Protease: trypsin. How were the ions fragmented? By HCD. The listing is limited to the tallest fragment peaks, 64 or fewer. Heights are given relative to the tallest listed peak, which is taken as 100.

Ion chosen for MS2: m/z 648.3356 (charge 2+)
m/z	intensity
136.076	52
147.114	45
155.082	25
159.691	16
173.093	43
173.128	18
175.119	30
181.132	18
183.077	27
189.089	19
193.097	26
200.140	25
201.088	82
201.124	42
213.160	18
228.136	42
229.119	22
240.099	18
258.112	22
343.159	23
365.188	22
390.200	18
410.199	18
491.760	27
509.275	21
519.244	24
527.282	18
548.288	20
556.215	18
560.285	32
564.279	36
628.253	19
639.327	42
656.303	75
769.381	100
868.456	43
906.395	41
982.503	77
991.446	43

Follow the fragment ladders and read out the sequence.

The neutral mass calculated from the precursor m/z 648.3356 and charge 2+ is 1294.657 Da.

Beginning at water plus a proton (19.018), read the y ions from the C-terminus:
y1 147.114: +128.096 = K
y3 390.200: +243.086 = a gap, perhaps D + Q, or E + N, or G + W
y4 519.244: +129.044 = E
y5 656.303: +137.059 = H
y6 769.381: +113.078 = L/I
y7 868.456: +99.075 = V
y8 982.503: +114.047 = N
End of the y ladder to MH+: 313.16 = a stretch that the mass alone does not identify

b ladder as read from the N-terminus, with a proton (1.007) as the base:
b2 201.088: +200.081 = a gap, perhaps A + E
b ion 527.282: +326.194 = a stretch that the mass alone does not identify

The complement of y 982.503 lies 113.08 from b 201.088: L/I

That gives (200.081 Da)LNVLHE(243.086 Da)K; these steps do not settle the rest. Mass does not tell L from I, so L stands for either.

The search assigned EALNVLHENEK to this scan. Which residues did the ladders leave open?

The gap of 200.081 is EA, calculated 200.080.
The gap of 243.086 is NE, calculated 243.086.
Its calculated mass is 1294.652 Da, and the precursor gives 1294.657.

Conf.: 99%
Assigned peaks: y1+ 147.11; a2+ 173.09; b2-H2O+ 183.08; internal LN-CO 200.14; b2+ 201.09; internal VL 213.16; internal LN 228.14; y3+ 390.20; y8++ 491.76; b5-H2O+ 509.28; y4+ 519.24; b5+ 527.28; p-H2O++ 639.33; y5+ 656.30; y6+ 769.38; y7+ 868.46; y8+ 982.50